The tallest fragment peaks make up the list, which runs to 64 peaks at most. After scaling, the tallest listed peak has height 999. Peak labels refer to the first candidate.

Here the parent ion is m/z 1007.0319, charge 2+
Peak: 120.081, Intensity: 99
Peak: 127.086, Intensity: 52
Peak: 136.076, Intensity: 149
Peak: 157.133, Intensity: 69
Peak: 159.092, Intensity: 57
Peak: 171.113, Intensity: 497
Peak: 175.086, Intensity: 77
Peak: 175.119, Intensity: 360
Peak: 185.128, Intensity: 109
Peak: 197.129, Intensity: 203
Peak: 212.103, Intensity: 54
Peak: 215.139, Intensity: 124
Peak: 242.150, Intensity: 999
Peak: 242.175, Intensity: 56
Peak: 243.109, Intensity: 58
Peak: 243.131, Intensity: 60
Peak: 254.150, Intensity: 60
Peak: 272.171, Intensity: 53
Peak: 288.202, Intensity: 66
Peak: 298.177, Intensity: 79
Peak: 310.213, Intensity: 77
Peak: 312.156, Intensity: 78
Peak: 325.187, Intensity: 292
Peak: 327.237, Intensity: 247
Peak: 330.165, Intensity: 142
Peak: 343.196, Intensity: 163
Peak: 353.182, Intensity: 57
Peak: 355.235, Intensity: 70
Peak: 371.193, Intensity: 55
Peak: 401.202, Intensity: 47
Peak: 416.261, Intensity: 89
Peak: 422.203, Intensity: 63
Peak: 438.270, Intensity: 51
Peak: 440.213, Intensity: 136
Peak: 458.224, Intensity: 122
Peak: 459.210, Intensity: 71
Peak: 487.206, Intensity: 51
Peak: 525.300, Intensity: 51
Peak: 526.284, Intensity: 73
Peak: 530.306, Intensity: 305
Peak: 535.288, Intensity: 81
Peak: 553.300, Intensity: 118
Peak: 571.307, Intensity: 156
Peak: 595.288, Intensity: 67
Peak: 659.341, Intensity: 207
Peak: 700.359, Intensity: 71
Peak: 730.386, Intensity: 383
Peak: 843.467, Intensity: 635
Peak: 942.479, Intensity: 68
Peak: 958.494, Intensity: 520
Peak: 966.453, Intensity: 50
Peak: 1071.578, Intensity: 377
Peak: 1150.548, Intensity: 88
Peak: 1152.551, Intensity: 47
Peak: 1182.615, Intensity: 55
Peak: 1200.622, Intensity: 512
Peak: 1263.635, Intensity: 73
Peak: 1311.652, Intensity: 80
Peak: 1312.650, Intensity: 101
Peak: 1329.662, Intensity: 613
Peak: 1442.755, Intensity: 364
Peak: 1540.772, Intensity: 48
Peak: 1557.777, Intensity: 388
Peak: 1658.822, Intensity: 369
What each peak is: 157.133 int(AL-CO), 171.113 b2, 175.119 y1, 185.128 int(AL), 197.129 int(LT-H2O), 215.139 int(LT), 242.150 b3, 243.109 int(NQ), 243.131 int(LE), 288.202 y2, 312.156 int(LTD-H2O), 327.237 a4, 330.165 int(LTD), 343.196 int(GALT), 355.235 b4, 401.202 int(ALTD), 416.261 y3, 438.270 b5-H2O, 459.210 int(TDLE), 487.206 int(DLEE), 530.306 y4, 553.300 b6-H2O, 571.307 b6, 659.341 y5, 730.386 y6, 843.467 y7, 942.479 b9, 958.494 y8, 1071.578 y9, 1182.615 y10-H2O, 1200.622 y10, 1311.652 y11-H2O, 1312.650 y11-H2O+i, 1329.662 y11, 1442.755 y12, 1557.777 y13, 1658.822 y14
Assignment: IGALTDLEELDLAENQLR
Conf.: confident
Mods: none
Elemental formula: C86H145N23O32
Mass error: +3.3 ppm
Explained intensity: 80%
Source protein: Leucine rich repeat containing protein 40 (PTSG_05567, F2UBK6)
Species: Salpingoeca rosetta
Neutral mass: 2012.049 Da
Order not shown by the fragments: I1-G2

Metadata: Photoaffinity probe (7.5 µM) labelling with UV crosslinking, then click chemistry to biotin-TAMRA. Streptavidin enrichment with on-bead trypsin/Lys-C digestion, or in-gel digestion. Nano-LC on a 50 cm C18 column, DDA on Q Exactive Plus/HF. Cleavage enzyme: trypsin.